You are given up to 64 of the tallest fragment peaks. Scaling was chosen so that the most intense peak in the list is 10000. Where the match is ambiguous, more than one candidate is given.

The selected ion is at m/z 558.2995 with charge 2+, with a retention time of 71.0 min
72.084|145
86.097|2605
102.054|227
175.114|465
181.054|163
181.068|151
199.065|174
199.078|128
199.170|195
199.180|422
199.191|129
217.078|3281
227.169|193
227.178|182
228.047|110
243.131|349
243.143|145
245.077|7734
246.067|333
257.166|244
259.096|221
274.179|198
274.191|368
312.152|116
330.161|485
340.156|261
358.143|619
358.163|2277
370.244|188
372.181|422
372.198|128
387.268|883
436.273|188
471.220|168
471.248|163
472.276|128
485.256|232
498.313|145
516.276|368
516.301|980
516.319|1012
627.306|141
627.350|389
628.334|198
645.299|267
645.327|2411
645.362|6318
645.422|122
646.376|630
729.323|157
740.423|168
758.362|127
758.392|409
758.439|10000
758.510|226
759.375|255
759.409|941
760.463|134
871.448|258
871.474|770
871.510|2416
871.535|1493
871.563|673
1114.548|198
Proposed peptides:
* DEIIEELVR | 0.99
Assignments:
imm. V: 72.084
imm. L/I: 86.097
imm. E: 102.054
y(1): 175.114
II-CO internal: 199.180
a(2): 217.078
II internal: 227.178
EI internal: 243.131
b(2): 245.077
y(2)-NH3: 257.166
EE internal: 259.096
y(2): 274.191
a(3): 330.161
b(3)-H2O: 340.156
b(3): 358.163
y(3)-NH3: 370.244
IEE internal: 372.181
y(3): 387.268
y(7)²⁺: 436.273
b(4): 471.248
EIIE internal: 485.256
y(4)-H2O: 498.313
y(4): 516.319
y(5)-H2O: 627.350
y(5)-NH3: 628.334
y(5): 645.362
y(5) isotope: 646.376
b(6): 729.323
y(6)-H2O: 740.423
y(6): 758.439
y(7): 871.535

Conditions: The study characterizes membrane vesicles shed by Lactobacillus species and compares the protein content of purified vesicles with that of the producing cell pellets. Vesicles and pellets were harvested at 60 h from anaerobic MRS cultures in biological triplicate and analysed by shotgun proteomics. The sample: organism: Lactobacillus reuteri; strain: ATCC 23272; material: cell pellet; time: 60 h growth; medium: MRS broth, anaerobic. enzyme=trypsin. The spectra were recorded on TripleTOF 5600.